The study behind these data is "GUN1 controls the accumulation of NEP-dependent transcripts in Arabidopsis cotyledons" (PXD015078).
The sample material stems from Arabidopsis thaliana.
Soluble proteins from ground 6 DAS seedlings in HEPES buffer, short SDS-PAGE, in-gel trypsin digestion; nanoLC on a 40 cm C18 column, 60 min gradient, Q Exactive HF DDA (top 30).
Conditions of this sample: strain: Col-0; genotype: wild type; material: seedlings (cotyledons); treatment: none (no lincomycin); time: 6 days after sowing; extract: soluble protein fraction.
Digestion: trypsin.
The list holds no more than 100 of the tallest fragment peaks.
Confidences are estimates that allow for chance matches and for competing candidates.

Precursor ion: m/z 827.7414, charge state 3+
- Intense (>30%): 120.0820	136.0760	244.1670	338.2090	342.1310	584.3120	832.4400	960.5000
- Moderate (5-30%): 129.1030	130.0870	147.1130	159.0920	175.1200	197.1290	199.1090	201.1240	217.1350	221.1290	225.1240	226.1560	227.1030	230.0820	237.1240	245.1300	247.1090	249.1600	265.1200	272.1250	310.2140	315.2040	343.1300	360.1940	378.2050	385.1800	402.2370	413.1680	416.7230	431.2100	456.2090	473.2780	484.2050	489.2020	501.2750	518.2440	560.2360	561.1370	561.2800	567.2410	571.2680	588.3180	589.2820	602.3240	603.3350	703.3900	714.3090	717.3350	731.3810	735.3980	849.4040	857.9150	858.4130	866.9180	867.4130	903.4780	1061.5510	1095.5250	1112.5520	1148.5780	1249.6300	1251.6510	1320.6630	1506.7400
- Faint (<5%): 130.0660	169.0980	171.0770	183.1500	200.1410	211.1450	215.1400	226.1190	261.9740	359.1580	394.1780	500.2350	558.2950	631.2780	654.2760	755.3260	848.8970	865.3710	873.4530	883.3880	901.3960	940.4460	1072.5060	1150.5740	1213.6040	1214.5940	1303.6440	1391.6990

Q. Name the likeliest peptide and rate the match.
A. [Gln->pyro-Glu]-QLIYTFPEDAATSTGAPFWSAPK
Reliability: 99%

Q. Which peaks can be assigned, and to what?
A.
| m/z | ion |
|---|---|
| 147.1130 | y1 |
| 244.1670 | y2 |
| 315.2040 | y3 |
| 402.2370 | y4 |
| 588.3180 | y5 |
| 832.4400 | y7 |
| 416.7230 | y7++ |
| 903.4780 | y8 |
| 960.5000 | y9 |
| 1061.5510 | y10 |
| 1148.5780 | y11 |
| 1249.6300 | y12 |
| 1320.6630 | y13 |
| 1391.6990 | y14 |
| 1506.7400 | y15 |
| 866.9180 | y17++ |
| 940.4460 | y18++ |
| 1072.5060 | y20++ |
| 225.1240 | b2 |
| 338.2090 | b3 |
| 501.2750 | b4 |
| 602.3240 | b5 |
| 129.1030 | y1-H2O |
| 130.0870 | y1-NH3 |
| 226.1560 | y2-H2O |
| 1303.6440 | y13-NH3 |
| 857.9150 | y17-H2O++ |
| 858.4130 | y17-NH3++ |
| 584.3120 | b5-H2O |
| 731.3810 | b6-H2O |
| 197.1290 | a2 |
| 310.2140 | a3 |
| 473.2780 | a4 |
| 169.0980 | int AP |
| 199.1090 | int PE-CO |
| 217.1350 | int FP-CO |
| 226.1190 | int GAP |
| 227.1030 | int PE |
| 237.1240 | int YT-CO |
| 245.1300 | int FP |
| 247.1090 | int YT-H2O |
| 265.1200 | int YT |
| 342.1310 | int PED |
| 359.1580 | int DAAT |
| 360.1940 | int IYT-H2O |
| 378.2050 | int IYT |
| 413.1680 | int PEDA |
| 431.2100 | int PFW |
| 484.2050 | int PEDAA |
| 489.2020 | int FPED |
| 518.2440 | int PFWS |
| 589.2820 | int PFWSA |
| 120.0820 | imm(F) |
| 136.0760 | imm(Y) |
| 159.0920 | imm(W) |
| 867.4130 | y17++ 13C |

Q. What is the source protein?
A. Ubiquitin-activating enzyme E1 1 (UBA1, P93028), residues 749 to 771; the same sequence is also encoded elsewhere (other genes: 2).

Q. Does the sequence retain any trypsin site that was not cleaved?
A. No missed sites.

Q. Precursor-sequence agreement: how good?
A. The mass error is +5.0 ppm, as the calculated m/z is 827.7373.